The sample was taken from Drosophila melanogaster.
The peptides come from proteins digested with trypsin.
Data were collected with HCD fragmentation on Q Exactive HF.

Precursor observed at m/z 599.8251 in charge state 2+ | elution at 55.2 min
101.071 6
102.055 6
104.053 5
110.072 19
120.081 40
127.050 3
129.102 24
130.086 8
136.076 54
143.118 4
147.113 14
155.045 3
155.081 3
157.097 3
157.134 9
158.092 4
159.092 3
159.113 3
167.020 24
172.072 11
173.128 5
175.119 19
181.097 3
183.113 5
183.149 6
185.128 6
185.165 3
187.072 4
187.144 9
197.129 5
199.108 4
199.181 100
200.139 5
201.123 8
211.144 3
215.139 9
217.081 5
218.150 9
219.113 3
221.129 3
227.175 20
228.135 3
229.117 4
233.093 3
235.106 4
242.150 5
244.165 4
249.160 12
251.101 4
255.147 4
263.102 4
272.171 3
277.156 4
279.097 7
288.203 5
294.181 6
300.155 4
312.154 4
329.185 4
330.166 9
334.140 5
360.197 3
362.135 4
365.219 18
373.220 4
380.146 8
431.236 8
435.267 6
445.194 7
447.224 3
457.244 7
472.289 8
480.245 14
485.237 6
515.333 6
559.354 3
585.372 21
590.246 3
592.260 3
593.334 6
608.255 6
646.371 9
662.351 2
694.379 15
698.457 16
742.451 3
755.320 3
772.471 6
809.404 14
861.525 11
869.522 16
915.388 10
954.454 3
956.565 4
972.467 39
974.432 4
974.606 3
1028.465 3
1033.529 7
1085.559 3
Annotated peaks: 147.113 = y1, 218.150 = y2, 365.219 = y3, 480.245 = y4, 593.334 = y5, 694.379 = y6, 809.404 = y7, 972.467 = y8, 1085.559 = y9, 227.175 = b2, 129.102 = y1-18, 130.086 = y1-17, 200.139 = y2-18, 201.123 = y2-17, 954.454 = y8-18, 199.181 = a2, 187.144 = internal-TL-28, 197.129 = internal-TL-18, 215.139 = internal-TL, 217.081 = internal-DT, 219.113 = internal-FA, 229.117 = internal-LD, 235.106 = internal-DF-28, 249.160 = internal-IY-28, 251.101 = internal-YD-28, 263.102 = internal-DF, 277.156 = internal-IY, 279.097 = internal-YD, 312.154 = internal-DTL-18, 330.166 = internal-DTL, 334.140 = internal-DFA, 362.135 = internal-YDT-18, 380.146 = internal-YDT, 445.194 = internal-DTLD, 447.224 = internal-LDFA, 120.081 = imm. F, 136.076 = imm. Y
Match: LIYDTLDFAK [0.99]
Elemental formula: C57H87N11O17; Precursor mass error: +6.3 ppm; Intensity explained: 57%; Bond coverage: 9 of 9; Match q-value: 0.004; Source protein: 40S ribosomal protein S24 (RpS24, Q9W229); Location: 75-84; Observed mass: 1197.636 Da; Cleavage: one end was not made by the enzyme; Residues the ladder does not order: none